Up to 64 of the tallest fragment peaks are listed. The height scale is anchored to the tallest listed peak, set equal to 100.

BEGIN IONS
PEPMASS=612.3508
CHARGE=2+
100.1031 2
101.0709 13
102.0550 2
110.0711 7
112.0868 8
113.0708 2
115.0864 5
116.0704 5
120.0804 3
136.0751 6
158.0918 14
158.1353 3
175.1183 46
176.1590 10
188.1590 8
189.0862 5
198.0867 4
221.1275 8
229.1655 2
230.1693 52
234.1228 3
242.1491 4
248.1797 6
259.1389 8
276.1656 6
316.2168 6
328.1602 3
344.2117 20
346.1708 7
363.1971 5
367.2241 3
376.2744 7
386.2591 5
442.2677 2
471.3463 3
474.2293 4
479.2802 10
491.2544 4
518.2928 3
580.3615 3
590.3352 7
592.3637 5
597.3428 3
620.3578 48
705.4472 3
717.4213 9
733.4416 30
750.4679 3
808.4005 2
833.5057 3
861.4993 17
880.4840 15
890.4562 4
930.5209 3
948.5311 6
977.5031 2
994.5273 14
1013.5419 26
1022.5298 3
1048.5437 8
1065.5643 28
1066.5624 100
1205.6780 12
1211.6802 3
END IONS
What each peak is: 175.1183 [y1+ +R], 276.1656 [y2+ +T], 363.1971 [y3+ +S], 491.2544 [y4+ +Q], 717.4213 [y6+ +LL], 880.4840 [y7+ +Y], 344.2117 [b1+ +(+229.16)-N], 620.3578 [b3+ +YL], 733.4416 [b4+ +L], 861.4993 [b5+ +Q], 948.5311 [b6+ +S], 158.0918 [y1-NH3+], 259.1389 [y2-NH3+], 346.1708 [y3-NH3+], 474.2293 [y4-NH3+], 930.5209 [b6-H2O+], 316.2168 [a1+], 479.2802 [a2+], 592.3637 [a3+], 705.4472 [a4+], 833.5057 [a5+], 189.0862 [internal ST], 242.1491 [internal LQ], 442.2677 [internal LLQS], 518.2928 [internal YLLQ], 101.0709 [immonium Q], 112.0868 [immonium R-NH3], 136.0751 [immonium Y], 230.1693 [intact tag]
Matches: {"(+229.16)-NYLLQSTR": "99%"}
Species: Nematostella vectensis; Residues whose order the peaks leave open: none

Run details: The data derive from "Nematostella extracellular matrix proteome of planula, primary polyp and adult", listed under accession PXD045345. Organism: Nematostella vectensis. Sample details: material: decellularized mesoglea (extracellular matrix). The proteins underwent trypsin digestion. Mass spectrometer used: Q Exactive.